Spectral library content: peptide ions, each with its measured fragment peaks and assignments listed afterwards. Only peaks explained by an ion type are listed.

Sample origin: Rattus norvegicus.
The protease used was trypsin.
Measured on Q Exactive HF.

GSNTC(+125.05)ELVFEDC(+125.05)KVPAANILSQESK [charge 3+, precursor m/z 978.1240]
216.098 <6> (internal NT);
234.145 <6> (y2);
277.117 <3> (internal FE);
342.141 <5> (b4-H2O);
345.177 <4> (y3-H2O);
354.176 <4> (internal PAAN);
357.158 <9> (internal C(+125.05)K);
358.106 <6> (internal C(+125.05)E);
360.151 <6> (b4);
363.187 <3> (y3);
392.144 <4> (internal FED);
456.228 <4> (internal C(+125.05)KV);
467.257 <4> (internal PAANI);
471.190 <7> (internal C(+125.05)EL);
472.185 <6> (internal DC(+125.05)K);
491.251 <4> (y4);
571.256 <4> (internal DC(+125.05)KV);
578.277 <18> (y5);
579.308 <11> (y11^2+);
580.344 <3> (internal PAANIL);
691.363 <15> (y6);
699.232 <3> (b6-H2O);
804.452 <6> (y7);
812.318 <4> (b7-H2O);
813.307 <5> (b7-NH3);
830.346 <5> (b7);
911.394 <3> (b8-H2O);
912.374 <6> (b8-NH3);
918.491 <9> (y8);
929.418 <5> (b8);
989.523 <12> (y9);
1002.490 <11> (y17^2+);
1052.023 <8> (y18^2+);
1060.556 <7> (y10);
1108.571 <5> (y19^2+);
1139.605 <4> (y11-H2O);
1140.605 <5> (y11-NH3);
1157.613 <100> (y11);
1173.104 <3> (y20^2+);
1256.680 <11> (y12);
1287.115 <5> (y21^2+);
1612.840 <3> (y14)
Conf.: confident